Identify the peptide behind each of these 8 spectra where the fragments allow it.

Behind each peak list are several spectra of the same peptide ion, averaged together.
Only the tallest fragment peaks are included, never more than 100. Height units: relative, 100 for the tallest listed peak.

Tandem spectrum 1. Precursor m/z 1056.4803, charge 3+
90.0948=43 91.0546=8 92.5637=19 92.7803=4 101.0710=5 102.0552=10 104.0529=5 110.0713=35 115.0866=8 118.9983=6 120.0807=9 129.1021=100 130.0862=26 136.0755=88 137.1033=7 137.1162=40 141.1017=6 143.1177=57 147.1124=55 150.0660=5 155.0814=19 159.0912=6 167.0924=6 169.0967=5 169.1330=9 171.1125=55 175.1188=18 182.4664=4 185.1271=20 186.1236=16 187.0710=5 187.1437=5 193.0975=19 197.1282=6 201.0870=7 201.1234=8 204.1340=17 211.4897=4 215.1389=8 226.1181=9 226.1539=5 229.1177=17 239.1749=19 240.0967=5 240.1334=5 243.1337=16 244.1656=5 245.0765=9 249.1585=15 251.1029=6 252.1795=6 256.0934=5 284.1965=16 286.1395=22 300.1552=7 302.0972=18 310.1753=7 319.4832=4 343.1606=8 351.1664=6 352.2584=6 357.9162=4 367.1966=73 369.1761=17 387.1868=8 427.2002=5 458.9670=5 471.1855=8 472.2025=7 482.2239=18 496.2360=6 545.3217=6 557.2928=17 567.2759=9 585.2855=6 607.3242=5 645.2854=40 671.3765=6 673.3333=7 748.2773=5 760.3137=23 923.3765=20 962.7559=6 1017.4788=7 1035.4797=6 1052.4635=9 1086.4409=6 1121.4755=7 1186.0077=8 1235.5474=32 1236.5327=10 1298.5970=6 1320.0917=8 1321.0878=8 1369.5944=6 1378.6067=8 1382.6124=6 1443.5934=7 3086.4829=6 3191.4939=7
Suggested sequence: IGIEDGIVEFHRN[Deamidated]NETTSCKYDYDGYK
Certainty: 50%
Other contenders: IGIEDGIVEFHRNN[Deamidated]ETTSCKYDYDGYK (45%)
Assignments (top candidate):
mz,ion
147.11,y1
310.18,y2
367.20,y3
482.22,y4
645.29,y5
760.31,y6
923.38,y7
1121.48,y18^2
1186.01,y19^2
171.11,b2
284.20,b3
585.29,b6
129.10,y1-H2O
130.09,y1-NH3
1369.59,y23-NH3^2
567.28,b6-H2O
143.12,a2
557.29,a6
201.12,int(VE-CO)
215.14,int(IE-CO)
229.12,int(VE)
243.13,int(IE)
245.08,int(ED)
286.14,int(DGI)
300.16,int(GIE)
302.10,int(EDG)
102.06,imm E
110.07,imm H
120.08,imm F
136.08,imm Y

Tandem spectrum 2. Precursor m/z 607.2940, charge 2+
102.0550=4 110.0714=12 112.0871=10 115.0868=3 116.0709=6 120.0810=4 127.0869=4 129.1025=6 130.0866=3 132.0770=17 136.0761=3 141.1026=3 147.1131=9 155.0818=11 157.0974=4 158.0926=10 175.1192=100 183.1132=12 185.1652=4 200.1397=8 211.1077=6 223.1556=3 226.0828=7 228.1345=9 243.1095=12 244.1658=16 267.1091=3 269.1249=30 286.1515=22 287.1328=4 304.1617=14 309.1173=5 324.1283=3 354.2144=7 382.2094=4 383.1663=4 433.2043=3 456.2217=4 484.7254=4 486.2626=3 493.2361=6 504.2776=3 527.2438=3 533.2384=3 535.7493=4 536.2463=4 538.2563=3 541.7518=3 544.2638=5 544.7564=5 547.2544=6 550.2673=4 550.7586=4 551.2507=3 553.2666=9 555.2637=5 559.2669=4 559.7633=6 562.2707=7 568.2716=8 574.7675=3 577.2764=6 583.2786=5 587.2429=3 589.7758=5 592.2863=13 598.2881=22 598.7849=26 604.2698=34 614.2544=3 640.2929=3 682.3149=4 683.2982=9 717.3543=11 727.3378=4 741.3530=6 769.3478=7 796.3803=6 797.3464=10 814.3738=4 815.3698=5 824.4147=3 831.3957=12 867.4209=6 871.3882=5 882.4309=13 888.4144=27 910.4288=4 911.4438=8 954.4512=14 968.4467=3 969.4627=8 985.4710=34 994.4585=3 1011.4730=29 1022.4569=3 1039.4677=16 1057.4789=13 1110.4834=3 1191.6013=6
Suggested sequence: IN[Deamidated]PGNIGNEER
Certainty: 99%
Assignments:
mz,ion
175.12,y1
304.16,y2
433.20,y3
604.27,y5
717.35,y6
831.40,y7
888.41,y8
985.47,y9
493.24,y9^2
910.43,b9
1039.47,b10
158.09,y1-NH3
286.15,y2-H2O
287.13,y2-NH3
587.24,y5-NH3
814.37,y7-NH3
871.39,y8-NH3
968.45,y9-NH3
484.73,y9-NH3^2
541.75,y10-H2O^2
211.11,b2-H2O
882.43,a9
1011.47,a10
598.29,precursor-H2O^2
598.78,precursor-NH3^2
127.09,int(PG-CO)
155.08,int(PG)
200.14,int(NI-CO)
228.13,int(NI)
269.12,int(PGN)
382.21,int(PGNI)
553.27,int(PGNIGN)
102.06,imm E
112.09,imm R-NH3

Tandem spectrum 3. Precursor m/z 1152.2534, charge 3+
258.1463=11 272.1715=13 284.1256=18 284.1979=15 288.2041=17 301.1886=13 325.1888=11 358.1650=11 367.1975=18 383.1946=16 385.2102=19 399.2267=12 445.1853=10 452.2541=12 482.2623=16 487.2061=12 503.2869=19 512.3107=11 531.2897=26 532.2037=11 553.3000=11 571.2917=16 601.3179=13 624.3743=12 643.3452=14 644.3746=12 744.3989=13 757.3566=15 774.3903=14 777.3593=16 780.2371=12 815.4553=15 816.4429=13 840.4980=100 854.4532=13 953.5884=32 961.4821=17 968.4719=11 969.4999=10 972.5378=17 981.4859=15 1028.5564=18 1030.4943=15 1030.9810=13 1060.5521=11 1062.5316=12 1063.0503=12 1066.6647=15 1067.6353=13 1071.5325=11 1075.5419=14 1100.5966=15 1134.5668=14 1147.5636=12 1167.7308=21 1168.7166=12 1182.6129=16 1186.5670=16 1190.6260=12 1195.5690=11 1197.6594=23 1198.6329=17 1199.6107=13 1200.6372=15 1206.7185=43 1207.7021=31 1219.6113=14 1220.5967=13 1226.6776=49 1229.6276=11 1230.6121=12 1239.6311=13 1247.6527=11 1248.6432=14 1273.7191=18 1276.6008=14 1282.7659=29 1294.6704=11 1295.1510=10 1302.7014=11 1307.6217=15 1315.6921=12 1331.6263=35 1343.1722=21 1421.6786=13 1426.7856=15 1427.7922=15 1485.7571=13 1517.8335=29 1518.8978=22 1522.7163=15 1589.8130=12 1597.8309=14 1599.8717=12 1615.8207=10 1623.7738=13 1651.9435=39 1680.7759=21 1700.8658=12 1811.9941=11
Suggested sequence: ILVC[Carbamidomethyl]GLNPHAGEGGHMGTEEIDTIIPVLNELR
Certainty: 90%
Assignments:
mz,ion
288.20,y2
531.29,y4
644.37,y5
840.50,y7
953.59,y8
1066.66,y9
1167.73,y10
1282.77,y11
1811.99,y16
1190.63,y22^2
1294.67,y24^2
1343.17,y25^2
1075.54,b10
1700.87,b17
1030.49,b20^2
399.23,y3-H2O
1060.55,y19-NH3^2
1186.57,b23-NH3^2
325.19,int(LNP)
358.17,int(EID)
445.19,int(C[Carbamidomethyl]GLN)
487.21,int(EEID)
553.30,int(PVLNE)
1030.98,b20^2+i
1168.72,y10+i
1295.15,y24^2+i

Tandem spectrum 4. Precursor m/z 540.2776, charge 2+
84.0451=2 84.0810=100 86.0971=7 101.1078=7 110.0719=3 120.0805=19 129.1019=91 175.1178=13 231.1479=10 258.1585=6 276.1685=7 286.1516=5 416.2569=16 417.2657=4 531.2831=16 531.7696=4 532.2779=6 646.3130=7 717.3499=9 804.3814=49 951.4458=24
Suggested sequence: KFSADDIQR
Certainty: 99%
Assignments:
mz,ion
175.12,y1
416.26,y3
531.28,y4
646.31,y5
717.35,y6
804.38,y7
951.45,y8
276.17,b2
286.15,y2-NH3
258.16,b2-H2O
101.11,a1
531.77,precursor-NH3^2
84.05,imm Q-NH3
84.08,imm K-NH3
86.10,imm L/I
120.08,imm F
417.27,y3+i
532.28,y4+i

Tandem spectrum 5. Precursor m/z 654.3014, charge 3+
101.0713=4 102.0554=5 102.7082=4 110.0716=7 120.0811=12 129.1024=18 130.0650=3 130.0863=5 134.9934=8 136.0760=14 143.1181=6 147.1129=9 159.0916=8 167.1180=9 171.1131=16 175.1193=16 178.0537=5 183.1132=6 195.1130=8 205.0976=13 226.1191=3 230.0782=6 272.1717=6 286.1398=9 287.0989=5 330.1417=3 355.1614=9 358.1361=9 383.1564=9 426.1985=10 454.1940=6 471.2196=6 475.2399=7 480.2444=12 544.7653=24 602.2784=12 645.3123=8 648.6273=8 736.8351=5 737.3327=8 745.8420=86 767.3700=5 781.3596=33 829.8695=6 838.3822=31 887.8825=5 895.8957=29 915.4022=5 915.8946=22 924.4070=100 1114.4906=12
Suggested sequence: IGDNAWTDEQRAEWNR
Certainty: 99%
Assignments:
mz,ion
175.12,y1
475.24,y3
480.24,y7^2
544.77,y8^2
602.28,y9^2
745.84,y11^2
781.36,y12^2
838.38,y13^2
895.90,y14^2
924.41,y15^2
171.11,b2
286.14,b3
471.22,b5
736.84,y11-H2O^2
737.33,y11-NH3^2
829.87,y13-NH3^2
915.40,y15-H2O^2
915.89,y15-NH3^2
383.16,b4-NH3
454.19,b5-NH3
143.12,a2
648.63,precursor-NH3^3
230.08,int(DN)
287.10,int(GDN)
358.14,int(GDNA)
101.07,imm Q
102.06,imm E
159.09,imm W

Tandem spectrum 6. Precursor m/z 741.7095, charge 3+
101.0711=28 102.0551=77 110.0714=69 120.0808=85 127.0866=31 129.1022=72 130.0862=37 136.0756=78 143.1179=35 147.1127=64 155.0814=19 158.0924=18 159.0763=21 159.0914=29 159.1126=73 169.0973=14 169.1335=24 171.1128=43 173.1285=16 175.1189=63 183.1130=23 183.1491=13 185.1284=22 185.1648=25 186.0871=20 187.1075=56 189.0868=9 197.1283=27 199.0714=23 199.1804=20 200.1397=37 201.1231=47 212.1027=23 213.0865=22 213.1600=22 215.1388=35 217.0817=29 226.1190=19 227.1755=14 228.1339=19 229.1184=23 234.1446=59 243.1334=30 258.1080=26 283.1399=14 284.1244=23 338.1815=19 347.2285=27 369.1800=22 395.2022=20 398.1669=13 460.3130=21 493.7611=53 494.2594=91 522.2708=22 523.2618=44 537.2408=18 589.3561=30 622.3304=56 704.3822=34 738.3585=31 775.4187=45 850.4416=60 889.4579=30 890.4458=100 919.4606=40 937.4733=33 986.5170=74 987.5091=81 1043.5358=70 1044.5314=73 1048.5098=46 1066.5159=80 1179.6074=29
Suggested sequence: ISHGQVDLSELGPN[Deamidated]ADELLSK
Certainty: 99%
Assignments:
mz,ion
147.11,y1
234.14,y2
347.23,y3
460.31,y4
589.36,y5
704.38,y6
775.42,y7
890.45,y8
201.12,b2
338.18,b3
395.20,b4
523.26,b5
622.33,b6
369.18,b7^2
850.44,b8
937.47,b9
1066.52,b10
1179.61,b11
129.10,y1-H2O
130.09,y1-NH3
183.11,b2-H2O
919.46,b9-H2O
1048.51,b10-H2O
173.13,a2
127.09,int(GP-CO)
143.12,int(LG-CO)
155.08,int(GP)
158.09,int(GQ-CO)
171.11,int(LG)
186.09,int(GQ)
189.09,int(SE-CO)
199.07,int(SE-H2O)
199.18,int(LL-CO)
200.14,int(QV-CO)
213.09,int(PN[Deamidated])
215.14,int(EL-CO)
217.08,int(SE)
227.18,int(LL)
228.13,int(QV)
229.12,int(DL)
243.13,int(EL)
284.12,int(PN[Deamidated]A)
101.07,imm Q
102.06,imm E
110.07,imm H

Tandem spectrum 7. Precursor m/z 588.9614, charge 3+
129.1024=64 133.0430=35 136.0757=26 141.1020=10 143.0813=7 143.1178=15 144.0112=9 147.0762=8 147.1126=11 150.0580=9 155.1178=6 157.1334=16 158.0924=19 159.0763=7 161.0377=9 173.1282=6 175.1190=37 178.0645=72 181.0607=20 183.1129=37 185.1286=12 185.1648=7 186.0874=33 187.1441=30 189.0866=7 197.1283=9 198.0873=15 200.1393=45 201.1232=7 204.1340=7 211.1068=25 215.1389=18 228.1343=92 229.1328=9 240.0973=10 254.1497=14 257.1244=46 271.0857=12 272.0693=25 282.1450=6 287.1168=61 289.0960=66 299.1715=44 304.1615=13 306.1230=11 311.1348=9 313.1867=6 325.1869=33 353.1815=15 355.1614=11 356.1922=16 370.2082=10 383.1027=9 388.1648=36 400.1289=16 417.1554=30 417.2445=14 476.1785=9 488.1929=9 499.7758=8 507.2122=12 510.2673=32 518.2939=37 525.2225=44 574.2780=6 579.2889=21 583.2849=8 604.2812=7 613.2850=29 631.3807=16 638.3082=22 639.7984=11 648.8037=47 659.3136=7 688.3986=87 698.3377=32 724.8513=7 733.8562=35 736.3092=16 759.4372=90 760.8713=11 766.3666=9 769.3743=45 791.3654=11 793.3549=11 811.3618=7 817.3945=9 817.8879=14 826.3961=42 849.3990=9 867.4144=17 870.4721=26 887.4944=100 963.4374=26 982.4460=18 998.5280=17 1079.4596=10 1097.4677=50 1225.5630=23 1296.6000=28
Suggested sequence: INAAVAKDDTQIHTHM
Certainty: 99%
Assignments:
mz,ion
150.06,y1
287.12,y2
388.16,y3
525.22,y4
638.31,y5
766.37,y6
867.41,y7
982.45,y8
1097.47,y9
1225.56,y10
613.29,y10^2
1296.60,y11
648.80,y11^2
698.34,y12^2
733.86,y13^2
769.37,y14^2
826.40,y15^2
228.13,b2
299.17,b3
370.21,b4
507.21,y4-H2O
849.40,y7-H2O
1079.46,y9-H2O
604.28,y10-H2O^2
639.80,y11-H2O^2
724.85,y13-H2O^2
817.39,y15-H2O^2
817.89,y15-NH3^2
211.11,b2-NH3
282.15,b3-NH3
353.18,b4-NH3
200.14,a2
583.28,precursor-NH3^3
257.12,int(NAA)
313.19,int(AAVA)
356.19,int(NAAV)

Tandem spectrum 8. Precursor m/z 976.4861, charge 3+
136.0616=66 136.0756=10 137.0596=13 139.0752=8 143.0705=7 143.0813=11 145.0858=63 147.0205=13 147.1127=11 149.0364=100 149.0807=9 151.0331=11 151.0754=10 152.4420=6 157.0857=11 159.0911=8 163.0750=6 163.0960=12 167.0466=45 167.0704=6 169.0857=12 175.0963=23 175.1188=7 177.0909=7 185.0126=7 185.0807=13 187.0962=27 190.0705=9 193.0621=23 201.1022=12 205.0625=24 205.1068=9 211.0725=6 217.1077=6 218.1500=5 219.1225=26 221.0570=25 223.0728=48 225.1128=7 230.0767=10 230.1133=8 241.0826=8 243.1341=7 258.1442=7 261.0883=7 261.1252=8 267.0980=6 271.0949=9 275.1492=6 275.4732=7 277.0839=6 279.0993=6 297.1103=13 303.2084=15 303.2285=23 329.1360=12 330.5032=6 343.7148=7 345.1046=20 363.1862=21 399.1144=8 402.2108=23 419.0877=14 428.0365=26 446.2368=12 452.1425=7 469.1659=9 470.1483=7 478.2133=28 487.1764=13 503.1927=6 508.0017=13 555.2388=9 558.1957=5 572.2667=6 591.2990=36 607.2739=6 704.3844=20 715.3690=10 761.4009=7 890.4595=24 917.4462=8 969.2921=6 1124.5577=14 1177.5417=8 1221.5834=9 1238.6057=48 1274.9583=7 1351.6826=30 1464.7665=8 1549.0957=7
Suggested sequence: ITGIQIT[Phospho]K[Acetyl]AANDDLLNSFWLLDSEK
Certainty: 70%
Other contenders: [Acetyl]-ITGIQIT[Phospho]KAANDDLLNSFWLLDSEK (10%); [Acetyl]-IT[Phospho]GIQITKAANDDLLNSFWLLDSEK (5%)
Assignments (top candidate):
mz,ion
147.11,y1
363.19,y3
478.21,y4
591.30,y5
704.38,y6
890.46,y7
1124.56,y9
1238.61,y10
1351.68,y11
1464.77,y12
258.14,y2-H2O
1221.58,y10-NH3
159.09,imm W

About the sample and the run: The analysed material came from Escherichia coli. Ion dissociation was performed by HCD.